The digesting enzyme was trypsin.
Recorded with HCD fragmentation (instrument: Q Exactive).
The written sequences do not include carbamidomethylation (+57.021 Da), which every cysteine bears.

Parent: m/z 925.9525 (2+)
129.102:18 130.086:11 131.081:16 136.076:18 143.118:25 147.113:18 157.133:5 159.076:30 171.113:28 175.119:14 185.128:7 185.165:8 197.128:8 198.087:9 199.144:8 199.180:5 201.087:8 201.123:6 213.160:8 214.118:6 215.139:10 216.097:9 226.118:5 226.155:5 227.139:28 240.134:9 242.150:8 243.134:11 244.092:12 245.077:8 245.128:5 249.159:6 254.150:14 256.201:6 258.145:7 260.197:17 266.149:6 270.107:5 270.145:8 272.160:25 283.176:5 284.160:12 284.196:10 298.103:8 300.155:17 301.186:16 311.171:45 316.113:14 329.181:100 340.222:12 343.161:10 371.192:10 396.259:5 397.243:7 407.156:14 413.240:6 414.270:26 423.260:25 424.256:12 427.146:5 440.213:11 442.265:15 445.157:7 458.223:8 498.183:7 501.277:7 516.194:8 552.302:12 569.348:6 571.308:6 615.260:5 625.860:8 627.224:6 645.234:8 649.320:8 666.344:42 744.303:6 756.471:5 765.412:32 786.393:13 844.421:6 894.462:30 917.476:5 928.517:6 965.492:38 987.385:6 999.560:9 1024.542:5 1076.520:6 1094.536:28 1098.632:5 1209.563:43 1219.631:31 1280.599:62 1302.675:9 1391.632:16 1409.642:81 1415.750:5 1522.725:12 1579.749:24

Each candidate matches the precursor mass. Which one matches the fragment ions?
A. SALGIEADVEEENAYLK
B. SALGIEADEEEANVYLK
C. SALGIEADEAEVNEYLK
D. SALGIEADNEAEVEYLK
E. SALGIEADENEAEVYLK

C, which is SALGIEADEAEVNEYLK.

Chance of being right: 0.99
Fragment ions: y1 (147.113), y2 (260.197), y3 (423.260), y4 (552.302), y5 (666.344), y6 (765.412), y7 (894.462), y8 (965.492), y9 (1094.536), y10 (1209.563), y11 (1280.599), y12 (1409.642), y13 (1522.725), y14 (1579.749), b2 (159.076), b3 (272.160), b4 (329.181), b5 (442.265), b6 (571.308), y1-H2O (129.102), y1-NH3 (130.086), y5-NH3 (649.320), y9-H2O (1076.520), y12-H2O (1391.632), b3-H2O (254.150), b4-H2O (311.171), b5-H2O (424.256), a2 (131.081), a4 (301.186), a5 (414.270), LG-CO internal (143.118), AL-CO internal (157.133), LG internal (171.113), AL internal (185.128), EA internal (201.087), VN internal (214.118), IE-CO internal (215.139), NE-CO internal (216.097), ALG internal (242.150), IE internal (243.134), NE internal (244.092), DE internal (245.077), LGI internal (284.196), EAD-H2O internal (298.103), GIE internal (300.155), EAD internal (316.113), EVN internal (343.161), GIEA internal (371.192), NEY internal (407.156), LGIE internal (413.240), EADE internal (445.157), Imm-Y (136.076)